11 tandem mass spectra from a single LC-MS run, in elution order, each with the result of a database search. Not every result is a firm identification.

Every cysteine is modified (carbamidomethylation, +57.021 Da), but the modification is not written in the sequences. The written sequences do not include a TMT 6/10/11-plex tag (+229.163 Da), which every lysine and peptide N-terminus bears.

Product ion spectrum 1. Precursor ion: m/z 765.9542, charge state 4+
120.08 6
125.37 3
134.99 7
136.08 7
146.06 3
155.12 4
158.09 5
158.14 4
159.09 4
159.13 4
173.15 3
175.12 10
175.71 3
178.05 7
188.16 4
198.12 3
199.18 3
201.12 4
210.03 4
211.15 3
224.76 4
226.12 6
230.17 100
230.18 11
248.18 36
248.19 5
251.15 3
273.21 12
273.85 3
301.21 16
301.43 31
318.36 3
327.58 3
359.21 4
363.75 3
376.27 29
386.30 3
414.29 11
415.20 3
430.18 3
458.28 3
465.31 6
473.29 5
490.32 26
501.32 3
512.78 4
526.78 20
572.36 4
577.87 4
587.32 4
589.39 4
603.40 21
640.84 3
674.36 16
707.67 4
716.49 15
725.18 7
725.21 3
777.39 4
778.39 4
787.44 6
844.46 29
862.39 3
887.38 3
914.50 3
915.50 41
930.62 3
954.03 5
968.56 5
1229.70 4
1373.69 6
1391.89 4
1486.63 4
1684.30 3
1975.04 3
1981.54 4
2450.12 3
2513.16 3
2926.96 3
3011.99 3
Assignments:
376.27 y1
490.32 y2
603.40 y3
716.49 y4
301.21 b1
414.29 b2
501.32 b3
572.36 b4
465.31 b5++
577.87 b7++
473.29 y2-NH3
273.21 a1
386.30 a2
136.08 immonium Y
230.17 tag ion
Possible peptides:
* AISAKPQPYSRPQSSSSILINK picked at isotope +1 (prob. 0.80)
* AISAKPQPYSRPQ(+0.98)SSSSILINK (prob. 0.05)
The 1 Da shift has two readings: isotope or deamidation.
Species: Mus musculus

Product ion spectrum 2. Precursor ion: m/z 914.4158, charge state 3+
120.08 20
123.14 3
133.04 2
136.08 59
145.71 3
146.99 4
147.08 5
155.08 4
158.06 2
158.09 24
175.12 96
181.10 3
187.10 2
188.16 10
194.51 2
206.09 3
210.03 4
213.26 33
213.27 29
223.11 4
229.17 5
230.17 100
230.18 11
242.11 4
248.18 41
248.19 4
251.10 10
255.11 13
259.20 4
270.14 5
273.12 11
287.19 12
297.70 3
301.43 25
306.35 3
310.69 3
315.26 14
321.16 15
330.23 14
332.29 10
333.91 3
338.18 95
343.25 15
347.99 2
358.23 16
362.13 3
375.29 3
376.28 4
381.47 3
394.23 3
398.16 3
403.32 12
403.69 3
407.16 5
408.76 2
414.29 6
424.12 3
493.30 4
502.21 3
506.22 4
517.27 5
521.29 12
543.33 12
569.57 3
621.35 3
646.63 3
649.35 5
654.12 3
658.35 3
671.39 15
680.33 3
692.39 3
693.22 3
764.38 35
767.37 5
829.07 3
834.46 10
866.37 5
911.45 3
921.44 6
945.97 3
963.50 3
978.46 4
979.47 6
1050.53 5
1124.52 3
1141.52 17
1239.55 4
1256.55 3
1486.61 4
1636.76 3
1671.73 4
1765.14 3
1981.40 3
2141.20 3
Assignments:
175.12 y1
517.27 y5
680.33 y6
767.37 y7
921.44 y9
978.46 y10
1141.52 y11
1256.55 y12
287.19 b1
358.23 b2
521.29 b3
649.35 b4
764.38 b5
911.45 b6
158.09 y1-NH3
273.12 y2-NH3
403.69 y8-H2O++
259.20 a1
330.23 a2
493.30 a3
621.35 a4
242.11 int PGS
407.16 int YQD
120.08 immonium F
136.08 immonium Y
230.17 tag ion
979.47 y10 isotope
Possible peptides:
* GAYQDFNGMDRDYGPGSYGGLDR picked at isotope +1 (prob. 0.95)
* GAYQDFN(+0.98)GMDRDYGPGSYGGLDR (prob. 0.05)
The 1 Da shift has two readings: isotope or deamidation.
PTMs: only the fixed ones
Backbone bonds with an ion: 14 of 22

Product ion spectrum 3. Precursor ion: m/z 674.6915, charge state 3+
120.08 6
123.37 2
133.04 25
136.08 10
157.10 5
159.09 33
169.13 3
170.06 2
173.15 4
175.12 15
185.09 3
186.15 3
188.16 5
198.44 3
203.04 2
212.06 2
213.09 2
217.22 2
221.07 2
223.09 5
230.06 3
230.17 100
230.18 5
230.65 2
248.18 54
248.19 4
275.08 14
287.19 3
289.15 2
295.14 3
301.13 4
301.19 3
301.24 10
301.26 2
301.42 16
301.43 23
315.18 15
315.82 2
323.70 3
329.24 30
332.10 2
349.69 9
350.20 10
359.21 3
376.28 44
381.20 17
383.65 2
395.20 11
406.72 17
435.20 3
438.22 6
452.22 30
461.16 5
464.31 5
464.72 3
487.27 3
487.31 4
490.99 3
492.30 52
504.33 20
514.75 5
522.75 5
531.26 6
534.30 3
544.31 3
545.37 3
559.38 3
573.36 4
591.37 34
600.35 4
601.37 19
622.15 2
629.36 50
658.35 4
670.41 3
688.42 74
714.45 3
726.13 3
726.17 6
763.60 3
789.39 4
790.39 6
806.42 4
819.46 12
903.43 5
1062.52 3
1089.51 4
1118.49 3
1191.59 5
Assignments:
376.28 y1
504.33 y2
591.37 y3
688.42 y4
819.46 y5
329.24 b1
492.30 b2
629.36 b3
315.18 b3++
789.39 b4
395.20 b4++
903.43 b5
452.22 b5++
1089.51 b6
487.31 y2-NH3
573.36 y3-H2O
670.41 y4-H2O
301.24 a1
464.31 a2
601.37 a3
157.10 int PS-CO
185.09 int PS
275.08 int CN
301.13 int YH
461.16 int YHC
133.04 immonium C(cam)
136.08 immonium Y
159.09 immonium W
230.17 tag ion
790.39 b4 isotope
Possible peptides:
* VYHCNWLMPSQK picked at isotope +1 (prob. 0.99)
PTMs: only the fixed ones
Backbone bonds with an ion: 11 of 11
Species: Mus musculus

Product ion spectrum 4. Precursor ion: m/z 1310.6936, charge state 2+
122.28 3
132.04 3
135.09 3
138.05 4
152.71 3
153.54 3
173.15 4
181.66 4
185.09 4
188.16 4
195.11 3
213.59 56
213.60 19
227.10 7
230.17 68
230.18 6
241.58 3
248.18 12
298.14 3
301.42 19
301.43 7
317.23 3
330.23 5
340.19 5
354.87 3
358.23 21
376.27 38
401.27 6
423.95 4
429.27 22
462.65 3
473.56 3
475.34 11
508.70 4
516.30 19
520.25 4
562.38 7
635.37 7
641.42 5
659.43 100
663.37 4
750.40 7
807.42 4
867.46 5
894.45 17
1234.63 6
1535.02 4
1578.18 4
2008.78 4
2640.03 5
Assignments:
376.27 y1
475.34 y2
562.38 y3
659.43 y4
358.23 b1
429.27 b2
516.30 b3
663.37 b4
750.40 b5
807.42 b6
894.45 b7
641.42 y4-H2O
330.23 a1
401.27 a2
635.37 a4
185.09 int SP
227.10 int PE
340.19 int PEI
230.17 tag ion
Possible peptides:
* QASFSGSPEIAQGEAGVDPSVK picked at isotope +1 (prob. 0.99)
PTMs: only the fixed ones
Backbone bonds with an ion: 11 of 21
Species: Mus musculus

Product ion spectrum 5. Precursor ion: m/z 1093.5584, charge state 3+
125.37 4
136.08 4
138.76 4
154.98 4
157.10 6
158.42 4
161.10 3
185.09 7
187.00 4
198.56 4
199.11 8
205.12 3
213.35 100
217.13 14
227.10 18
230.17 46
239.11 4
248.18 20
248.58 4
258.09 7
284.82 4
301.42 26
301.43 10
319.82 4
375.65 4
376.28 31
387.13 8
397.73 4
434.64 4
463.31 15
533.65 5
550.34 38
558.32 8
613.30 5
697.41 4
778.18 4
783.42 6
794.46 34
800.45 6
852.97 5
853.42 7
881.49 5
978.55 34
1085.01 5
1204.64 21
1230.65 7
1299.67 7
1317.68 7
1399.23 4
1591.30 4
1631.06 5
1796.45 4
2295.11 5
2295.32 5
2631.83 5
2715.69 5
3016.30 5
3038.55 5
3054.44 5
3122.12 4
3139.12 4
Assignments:
376.28 y1
463.31 y2
550.34 y3
697.41 y4
794.46 y5
397.73 y5++
881.49 y6
978.55 y7
1204.64 y9
558.32 b3
800.45 b5
1230.65 b9
1317.68 b10
783.42 b5-NH3
1299.67 b10-H2O
387.13 int PCE
230.17 tag ion
Possible peptides:
* GRDLELSTESPCELQQPEPSPFSSK picked at isotope +2 (prob. 0.98)
PTMs: only the fixed ones
Backbone bonds with an ion: 12 of 24
Species: Mus musculus

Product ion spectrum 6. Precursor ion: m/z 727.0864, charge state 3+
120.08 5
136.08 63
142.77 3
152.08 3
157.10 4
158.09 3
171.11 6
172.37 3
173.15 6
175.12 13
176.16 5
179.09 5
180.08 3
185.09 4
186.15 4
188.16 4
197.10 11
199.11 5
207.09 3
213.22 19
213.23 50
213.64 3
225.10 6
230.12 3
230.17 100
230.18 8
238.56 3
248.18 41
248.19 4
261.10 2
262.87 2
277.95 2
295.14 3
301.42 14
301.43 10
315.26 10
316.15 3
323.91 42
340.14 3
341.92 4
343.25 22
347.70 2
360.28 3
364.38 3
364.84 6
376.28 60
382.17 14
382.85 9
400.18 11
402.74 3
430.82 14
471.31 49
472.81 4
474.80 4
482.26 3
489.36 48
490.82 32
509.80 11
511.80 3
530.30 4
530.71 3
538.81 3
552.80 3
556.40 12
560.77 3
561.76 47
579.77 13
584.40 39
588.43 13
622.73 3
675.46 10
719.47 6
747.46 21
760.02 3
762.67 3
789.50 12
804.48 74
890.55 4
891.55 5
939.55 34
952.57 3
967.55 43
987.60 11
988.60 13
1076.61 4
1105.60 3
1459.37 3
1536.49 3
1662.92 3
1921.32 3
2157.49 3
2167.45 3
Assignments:
376.28 y1
489.36 y2
588.43 y3
675.46 y4
789.50 y5
890.55 y6
987.60 y7
343.25 b1
471.31 b2
584.40 b3
747.46 b4
804.48 b5
967.55 b6
552.80 b7++
315.26 a1
556.40 a3
719.47 a4
939.55 a6
157.10 int SP-CO
171.11 int PT-CO
185.09 int SP
197.10 int HS-CO
199.11 int PT
207.09 int HS-H2O
225.10 int HS
400.18 int SPTN
136.08 immonium Y
230.17 tag ion
891.55 y6 isotope
988.60 y7 isotope
Possible peptides:
* LQLYGYHSPTNSVLK picked at isotope +1 (prob. 0.99)
PTMs: only the fixed ones
Backbone bonds with an ion: 14 of 14
Species: Mus musculus

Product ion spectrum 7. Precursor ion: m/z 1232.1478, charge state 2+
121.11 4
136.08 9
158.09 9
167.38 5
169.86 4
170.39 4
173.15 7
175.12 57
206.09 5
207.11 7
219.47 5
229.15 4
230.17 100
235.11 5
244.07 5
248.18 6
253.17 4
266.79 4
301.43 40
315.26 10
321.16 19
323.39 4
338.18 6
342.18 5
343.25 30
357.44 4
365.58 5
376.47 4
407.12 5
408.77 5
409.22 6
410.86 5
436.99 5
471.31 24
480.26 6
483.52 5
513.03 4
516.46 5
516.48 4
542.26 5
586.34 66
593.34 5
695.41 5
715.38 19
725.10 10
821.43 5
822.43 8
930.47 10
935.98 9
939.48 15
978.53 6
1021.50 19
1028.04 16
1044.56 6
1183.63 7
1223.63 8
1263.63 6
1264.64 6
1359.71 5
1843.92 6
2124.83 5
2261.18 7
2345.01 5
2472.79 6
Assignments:
175.12 y1
338.18 y2
409.22 y3
480.26 y4
593.34 y5
821.43 y7
1021.50 y9
1263.63 y11
343.25 b1
471.31 b2
586.34 b3
715.38 b4
930.47 b6
158.09 y1-NH3
321.16 y2-NH3
315.26 a1
207.11 int AY-CO
235.11 int AY
342.18 int NNL
136.08 immonium Y
230.17 tag ion
822.43 y7 isotope
1264.64 y11 isotope
Possible peptides:
* LQDETNLRLEAENNLAAYR picked at isotope +1 (prob. 0.75)
* LQDETN(+0.98)LRLEAENNLAAYR (prob. 0.25)
The 1 Da shift has two readings: isotope or deamidation.
Species: Mus musculus

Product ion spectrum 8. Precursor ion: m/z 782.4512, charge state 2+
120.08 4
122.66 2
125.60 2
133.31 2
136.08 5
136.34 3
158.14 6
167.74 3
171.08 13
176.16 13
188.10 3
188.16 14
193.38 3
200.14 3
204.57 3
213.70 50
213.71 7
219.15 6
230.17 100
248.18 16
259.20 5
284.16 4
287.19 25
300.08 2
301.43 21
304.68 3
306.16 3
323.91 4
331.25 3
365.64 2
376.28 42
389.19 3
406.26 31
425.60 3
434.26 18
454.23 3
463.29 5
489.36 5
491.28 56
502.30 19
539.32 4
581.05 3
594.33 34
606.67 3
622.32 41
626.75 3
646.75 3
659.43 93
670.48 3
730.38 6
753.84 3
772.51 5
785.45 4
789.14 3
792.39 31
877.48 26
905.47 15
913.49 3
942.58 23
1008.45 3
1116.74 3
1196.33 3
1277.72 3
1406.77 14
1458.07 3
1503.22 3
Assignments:
376.28 y1
489.36 y2
659.43 y4
772.51 y5
942.58 y7
1277.72 y10
287.19 b1
434.26 b2
491.28 b3
622.32 b4
792.39 b6
905.47 b7
259.20 a1
406.26 a2
463.29 a3
594.33 a4
877.48 a7
171.08 int P(+15.99)G
284.16 int P(+15.99)GL
454.23 int P(+15.99)GLP(+15.99)G
120.08 immonium F
230.17 tag ion
Possible peptides:
* GFGMP(+15.99)GLP(+15.99)GLK (prob. 0.75)

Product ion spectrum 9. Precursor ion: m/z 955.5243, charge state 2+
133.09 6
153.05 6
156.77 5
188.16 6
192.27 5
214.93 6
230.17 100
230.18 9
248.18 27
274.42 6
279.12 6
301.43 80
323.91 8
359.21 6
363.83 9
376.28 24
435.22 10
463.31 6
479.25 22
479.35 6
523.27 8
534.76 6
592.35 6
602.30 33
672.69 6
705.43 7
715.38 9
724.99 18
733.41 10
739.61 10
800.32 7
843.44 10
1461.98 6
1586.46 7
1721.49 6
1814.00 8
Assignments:
376.28 y1
463.31 y2
592.35 y3
705.43 y4
359.21 b1
602.30 b3
715.38 b4
843.44 b5
230.17 tag ion
Possible peptides:
* EQDLQVFDLESK picked at isotope +1 (prob. 0.99)
PTMs: only the fixed ones
Backbone bonds with an ion: 8 of 11

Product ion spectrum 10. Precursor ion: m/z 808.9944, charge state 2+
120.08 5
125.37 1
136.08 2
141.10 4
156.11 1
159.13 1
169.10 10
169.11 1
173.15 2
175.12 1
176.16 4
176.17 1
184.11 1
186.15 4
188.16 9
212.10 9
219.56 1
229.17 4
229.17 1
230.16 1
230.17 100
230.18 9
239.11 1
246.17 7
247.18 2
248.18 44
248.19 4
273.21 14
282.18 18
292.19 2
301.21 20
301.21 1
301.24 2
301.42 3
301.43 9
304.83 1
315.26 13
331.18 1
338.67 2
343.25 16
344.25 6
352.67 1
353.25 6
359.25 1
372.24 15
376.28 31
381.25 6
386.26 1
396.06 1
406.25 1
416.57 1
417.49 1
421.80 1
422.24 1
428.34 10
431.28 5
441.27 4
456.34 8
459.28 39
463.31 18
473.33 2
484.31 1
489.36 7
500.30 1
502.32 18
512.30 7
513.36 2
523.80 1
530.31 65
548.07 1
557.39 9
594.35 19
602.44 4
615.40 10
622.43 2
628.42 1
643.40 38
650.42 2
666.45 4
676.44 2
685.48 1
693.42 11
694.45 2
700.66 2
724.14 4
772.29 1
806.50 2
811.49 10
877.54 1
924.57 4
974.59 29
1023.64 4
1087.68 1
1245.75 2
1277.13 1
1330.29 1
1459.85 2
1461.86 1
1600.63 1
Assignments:
376.28 y1
463.31 y2
594.35 y3
693.42 y4
806.50 y5
877.54 y6
974.59 y7
1087.68 y8
1245.75 y10
301.21 b1
372.24 b2
459.28 b3
530.31 b4
643.40 b5
811.49 b7
924.57 b8
1023.64 b9
359.25 y1-NH3
441.27 b3-H2O
512.30 b4-H2O
273.21 a1
344.25 a2
431.28 a3
502.32 a4
615.40 a5
141.10 int PA-CO
169.10 int PA
282.18 int ALP
381.25 int PALV
230.17 tag ion
Possible peptides:
* AASALPALVMSK (prob. 0.99)
PTMs: only the fixed ones
Precursor error: +0.3 ppm
Backbone bonds with an ion: 11 of 11
Species: Mus musculus

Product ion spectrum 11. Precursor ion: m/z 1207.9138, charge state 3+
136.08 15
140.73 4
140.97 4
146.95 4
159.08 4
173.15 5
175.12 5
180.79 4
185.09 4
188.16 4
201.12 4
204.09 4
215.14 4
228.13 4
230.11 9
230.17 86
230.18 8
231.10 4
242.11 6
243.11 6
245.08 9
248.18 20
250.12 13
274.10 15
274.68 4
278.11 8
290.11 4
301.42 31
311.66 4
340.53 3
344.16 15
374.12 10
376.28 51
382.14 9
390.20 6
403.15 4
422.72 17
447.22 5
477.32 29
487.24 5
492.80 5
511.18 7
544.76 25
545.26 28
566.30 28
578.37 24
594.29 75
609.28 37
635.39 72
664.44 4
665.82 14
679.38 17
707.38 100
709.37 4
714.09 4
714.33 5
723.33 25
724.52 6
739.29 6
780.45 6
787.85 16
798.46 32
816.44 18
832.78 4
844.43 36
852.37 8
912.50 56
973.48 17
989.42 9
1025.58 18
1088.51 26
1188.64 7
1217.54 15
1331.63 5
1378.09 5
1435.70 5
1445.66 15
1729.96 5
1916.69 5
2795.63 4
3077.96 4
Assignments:
376.28 y1
477.32 y2
578.37 y3
635.39 y4
798.46 y5
912.50 y6
1025.58 y7
1188.64 y8
390.20 b1
447.22 b2
594.29 b3
707.38 b4
844.43 b5
422.72 b5++
973.48 b6
487.24 b6++
1088.51 b7
544.76 b7++
1217.54 b8
609.28 b8++
665.82 b9++
1445.66 b10
723.33 b10++
787.85 b11++
852.37 b12++
780.45 y5-H2O
714.33 b10-H2O++
566.30 a3
679.38 a4
816.44 a5
159.08 int TG
215.14 int IT
228.13 int IN
230.11 int TQ
231.10 int ET
243.11 int QN
245.08 int ED
250.12 int NY-CO
274.10 int TGD
278.11 int NY
344.16 int TQN
374.12 int EDE
382.14 int HED
403.15 int ETGD
511.18 int HEDE
136.08 immonium Y
230.17 tag ion
545.26 b7++ isotope
Possible peptides:
* CGFIHEDELDEETGDITQNYINYGTTK picked at isotope +1 (prob. 0.95)
PTMs: only the fixed ones
Backbone bonds with an ion: 20 of 26
Species: Mus musculus

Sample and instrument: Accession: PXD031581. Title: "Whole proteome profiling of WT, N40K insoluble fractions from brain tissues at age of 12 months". The material is from Mus musculus. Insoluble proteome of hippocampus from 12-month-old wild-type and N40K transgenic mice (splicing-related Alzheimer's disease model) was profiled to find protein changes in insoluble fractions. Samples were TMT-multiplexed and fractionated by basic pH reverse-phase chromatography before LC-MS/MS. Hippocampus extracted with RIPA; insoluble pellet in 8 M urea/2% SDS, in-gel digestion, TMT labeling, basic pH RP-HPLC into 80 fractions, 2.5 h C18 nanoLC gradient, Q Exactive HF data-dependent MS/MS. Sample conditions: run type: fraction series; material: hippocampus; time: 12 months of age; extract: RIPA-insoluble fraction (8 M urea, 2% SDS); tmt mix: wild type and N40K transgenic; fraction: 33. The protease used was trypsin. Instrument: Q Exactive HF, HCD.